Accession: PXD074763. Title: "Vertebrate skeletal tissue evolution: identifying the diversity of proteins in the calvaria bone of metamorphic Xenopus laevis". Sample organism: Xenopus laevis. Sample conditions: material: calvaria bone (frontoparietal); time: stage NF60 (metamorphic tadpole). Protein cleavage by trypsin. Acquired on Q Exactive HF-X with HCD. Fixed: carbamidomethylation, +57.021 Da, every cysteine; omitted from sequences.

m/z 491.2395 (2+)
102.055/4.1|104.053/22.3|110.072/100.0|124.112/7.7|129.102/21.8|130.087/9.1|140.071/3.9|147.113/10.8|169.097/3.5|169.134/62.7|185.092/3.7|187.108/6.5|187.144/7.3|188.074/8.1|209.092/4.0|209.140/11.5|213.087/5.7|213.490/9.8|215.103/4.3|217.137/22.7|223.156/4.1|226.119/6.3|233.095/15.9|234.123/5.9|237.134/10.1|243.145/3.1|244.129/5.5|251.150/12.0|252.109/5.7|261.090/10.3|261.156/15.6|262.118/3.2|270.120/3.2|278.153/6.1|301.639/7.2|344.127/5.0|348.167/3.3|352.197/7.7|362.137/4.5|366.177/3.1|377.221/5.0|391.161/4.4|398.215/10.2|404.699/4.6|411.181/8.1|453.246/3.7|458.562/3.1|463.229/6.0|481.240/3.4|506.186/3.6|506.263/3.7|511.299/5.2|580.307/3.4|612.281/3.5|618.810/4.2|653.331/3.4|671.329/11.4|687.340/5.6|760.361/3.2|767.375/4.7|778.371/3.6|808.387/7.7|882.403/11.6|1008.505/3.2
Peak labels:
ion	m/z
imm(E)	102.055
imm(M)	104.053
y1-18	129.102
y1-17	130.087
y1	147.113
a2	187.108
b2	215.103
y2	278.153
y3	377.221
y4	506.263
y5	653.331
y6	767.375
y7	882.403
Proposed sequence: VDNFEVMK
Confidence: high
Backbone bonds with an ion: 7 of 7